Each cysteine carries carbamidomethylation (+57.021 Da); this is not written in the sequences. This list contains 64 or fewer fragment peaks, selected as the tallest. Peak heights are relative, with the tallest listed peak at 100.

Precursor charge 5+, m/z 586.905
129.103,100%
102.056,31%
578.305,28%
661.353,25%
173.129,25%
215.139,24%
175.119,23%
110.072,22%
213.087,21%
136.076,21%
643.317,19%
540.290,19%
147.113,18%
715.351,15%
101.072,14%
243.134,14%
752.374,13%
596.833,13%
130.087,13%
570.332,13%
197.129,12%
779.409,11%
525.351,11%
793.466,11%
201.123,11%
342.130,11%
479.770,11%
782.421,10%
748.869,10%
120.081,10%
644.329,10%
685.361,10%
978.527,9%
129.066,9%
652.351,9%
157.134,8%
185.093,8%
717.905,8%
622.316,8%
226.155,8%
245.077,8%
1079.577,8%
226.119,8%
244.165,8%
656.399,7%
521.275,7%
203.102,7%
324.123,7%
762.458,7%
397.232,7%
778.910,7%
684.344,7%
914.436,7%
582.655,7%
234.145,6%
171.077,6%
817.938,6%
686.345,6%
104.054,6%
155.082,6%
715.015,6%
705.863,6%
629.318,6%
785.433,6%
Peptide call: LKKAIEDEGGNPDEIEITSEGNKKTSK [90%]
Monoisotopic mass: 2929.4880 Da | Intensity explained: 42% | Protein match: Scaffold attachment factor B1 (SAFB, Q15424) | Residues: 61-87 | Organism: Homo sapiens
Peak labels: y1-18 (129.103) | imm. E (102.056) | b11^2+ (578.305) | y12^2+ (661.353) | y10^2+ (540.290) | y1 (147.113) | y11^2+ (596.833) | y1-17 (130.087) | int(PDE) (342.130) | y14^2+ (782.421) | b14^2+ (748.869) | y9 (978.527) | y12-18^2+ (652.351) | y13^2+ (717.905) | y10 (1079.577) | b10^2+ (521.275) | int(PDE-18) (324.123) | y7 (762.458) | b13^2+ (684.344) | y2 (234.145)

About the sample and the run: Biological source: Homo sapiens. Sample conditions: material: peripheral blood mononuclear cells; treatment: inflammatory stimulation plus dexamethasone; extract: nuclear proteins; method: Q Exactive LC-MS/MS. Protease for the digest: trypsin. Frag. method: HCD.